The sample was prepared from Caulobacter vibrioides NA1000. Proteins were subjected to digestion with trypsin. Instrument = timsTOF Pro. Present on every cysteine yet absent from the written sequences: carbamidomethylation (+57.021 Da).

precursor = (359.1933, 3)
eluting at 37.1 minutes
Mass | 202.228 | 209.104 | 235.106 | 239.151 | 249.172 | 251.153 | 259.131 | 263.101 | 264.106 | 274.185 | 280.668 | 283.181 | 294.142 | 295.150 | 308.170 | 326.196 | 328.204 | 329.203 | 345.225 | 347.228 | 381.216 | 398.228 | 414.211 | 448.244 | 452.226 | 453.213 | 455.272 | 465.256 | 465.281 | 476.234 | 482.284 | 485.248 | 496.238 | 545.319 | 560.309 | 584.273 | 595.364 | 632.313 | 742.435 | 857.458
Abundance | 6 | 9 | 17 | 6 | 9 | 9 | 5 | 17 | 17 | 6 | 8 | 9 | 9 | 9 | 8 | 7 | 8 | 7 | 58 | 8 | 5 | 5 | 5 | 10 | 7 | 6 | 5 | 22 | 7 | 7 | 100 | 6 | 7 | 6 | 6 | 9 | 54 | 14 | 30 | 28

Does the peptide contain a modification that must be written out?
No modifications to list.

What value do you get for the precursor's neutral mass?
M = (m/z − 1.00728) × 3 = 1074.558 Da.

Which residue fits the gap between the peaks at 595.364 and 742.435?
For a gap of 147.071, the match is phenylalanine (F), with residue mass 147.068.

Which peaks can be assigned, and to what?
274.185 is y(2), 345.225 is y(3), 482.284 is y(4), 595.364 is y(5), 742.435 is y(6), 857.458 is y(7), 328.204 is y(3)-NH3, 465.256 is y(4)-NH3, 209.104 is HA internal, 235.106 is FD-CO internal, 263.101 is FD internal, 308.170 is HAV internal

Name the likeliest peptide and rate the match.
AFDFLHAVR (confidence 99%)

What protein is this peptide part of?
Bifunctional uridylyltransferase/uridylyl-removing enzyme (glnD, B8GWX0), residues 283 to 291.

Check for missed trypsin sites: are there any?
No.

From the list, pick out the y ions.
y2, y3, y4, y5, y6 and y7.